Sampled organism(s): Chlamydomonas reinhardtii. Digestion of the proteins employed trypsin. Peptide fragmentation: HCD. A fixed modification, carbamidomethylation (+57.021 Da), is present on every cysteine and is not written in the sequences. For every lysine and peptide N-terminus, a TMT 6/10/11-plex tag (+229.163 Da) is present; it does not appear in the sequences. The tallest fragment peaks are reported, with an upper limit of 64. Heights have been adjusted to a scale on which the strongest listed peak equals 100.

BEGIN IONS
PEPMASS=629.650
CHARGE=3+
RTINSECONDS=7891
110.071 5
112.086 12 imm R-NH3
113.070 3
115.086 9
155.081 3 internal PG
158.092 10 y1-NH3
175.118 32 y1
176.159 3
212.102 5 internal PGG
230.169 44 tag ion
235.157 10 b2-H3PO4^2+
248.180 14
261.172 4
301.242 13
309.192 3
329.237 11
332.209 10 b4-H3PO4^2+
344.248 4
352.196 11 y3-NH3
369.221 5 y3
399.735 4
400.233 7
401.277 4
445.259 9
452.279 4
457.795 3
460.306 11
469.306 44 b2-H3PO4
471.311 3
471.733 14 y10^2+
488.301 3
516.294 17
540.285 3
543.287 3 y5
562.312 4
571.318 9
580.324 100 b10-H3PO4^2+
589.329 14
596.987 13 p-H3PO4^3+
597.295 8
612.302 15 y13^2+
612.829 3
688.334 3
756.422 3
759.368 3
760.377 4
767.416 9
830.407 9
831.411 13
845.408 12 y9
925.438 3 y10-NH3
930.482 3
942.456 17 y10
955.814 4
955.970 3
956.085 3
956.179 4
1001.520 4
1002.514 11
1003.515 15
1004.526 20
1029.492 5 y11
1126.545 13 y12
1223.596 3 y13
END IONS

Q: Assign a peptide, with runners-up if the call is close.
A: RT(ph)PPPSPGGTSSSPPR
How sure: 99%
Runners-up: -

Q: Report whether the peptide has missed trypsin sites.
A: Missed after R1; count 1.

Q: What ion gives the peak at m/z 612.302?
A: Ion y13^2+ is the peak at m/z 612.302: the last 13 residues (PPSPGGTSSSPPR), charge 2+.